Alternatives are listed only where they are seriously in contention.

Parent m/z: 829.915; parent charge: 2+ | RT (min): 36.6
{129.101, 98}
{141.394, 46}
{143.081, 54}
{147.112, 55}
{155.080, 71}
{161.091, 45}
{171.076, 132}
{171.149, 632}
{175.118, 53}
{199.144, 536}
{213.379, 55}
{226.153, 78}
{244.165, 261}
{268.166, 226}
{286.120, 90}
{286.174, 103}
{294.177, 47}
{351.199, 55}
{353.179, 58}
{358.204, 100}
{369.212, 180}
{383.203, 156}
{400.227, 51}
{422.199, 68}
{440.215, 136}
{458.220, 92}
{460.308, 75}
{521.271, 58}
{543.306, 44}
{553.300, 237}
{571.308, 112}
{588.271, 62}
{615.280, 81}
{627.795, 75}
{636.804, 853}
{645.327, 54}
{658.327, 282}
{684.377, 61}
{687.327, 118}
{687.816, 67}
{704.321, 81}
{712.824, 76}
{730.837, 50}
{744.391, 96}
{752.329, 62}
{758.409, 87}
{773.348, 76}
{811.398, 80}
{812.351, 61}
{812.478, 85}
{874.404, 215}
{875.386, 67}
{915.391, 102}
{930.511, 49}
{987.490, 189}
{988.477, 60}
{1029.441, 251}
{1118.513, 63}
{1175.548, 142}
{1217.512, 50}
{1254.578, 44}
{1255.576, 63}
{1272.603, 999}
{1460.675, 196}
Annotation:
* 129.10 = y(1)-H2O
* 147.11 = y(1)
* 155.08 = int PG
* 171.15 = a(2)
* 199.14 = b(2)
* 226.15 = y(2)-H2O
* 244.17 = y(2)
* 268.17 = b(3)-H2O
* 286.12 = int PGM
* 286.17 = b(3)
* 358.20 = y(3)
* 369.21 = b(4)-H2O
* 521.27 = y(4)
* 588.27 = y(10)(2+)
* 615.28 = int PGMLTD
* 627.80 = y(11)-H2O(2+)
* 636.80 = y(11)(2+)
* 658.33 = y(5)
* 687.33 = y(12)(2+)
* 730.84 = y(13)(2+)
* 773.35 = y(6)
* 874.40 = y(7)
* 987.49 = y(8)
* 1118.51 = y(9)
* 1175.55 = y(10)
* 1254.58 = y(11)-H2O
* 1255.58 = y(11)-NH3
* 1272.60 = y(11)
* 1460.68 = y(13)
Top hit: VVSTPGMLTDHYNPK
ID confidence: 0.99
Elemental formula: C73H115N19O23S; Explained intensity: 67%; Bond coverage: 13 of 14; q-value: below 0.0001; Neutral mass: 1657.815 Da; Order taken from the database: none

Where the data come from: Material from Maribacter sp. MAR_2009_72 was analysed. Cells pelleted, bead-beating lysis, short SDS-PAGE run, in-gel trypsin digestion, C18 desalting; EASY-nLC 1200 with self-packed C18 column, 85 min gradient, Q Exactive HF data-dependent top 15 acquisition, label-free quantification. Experimental condition: strain: MAR_2009_72 (DSM 29384); material: cells; medium: HaHa_100V with 0.3 g/L casamino acids; treatment: galactose; dose: 2 g/L; time: harvest at OD600 0.25. Proteolytic enzyme: trypsin. MS2 spectra: HCD, acquired on Q Exactive HF.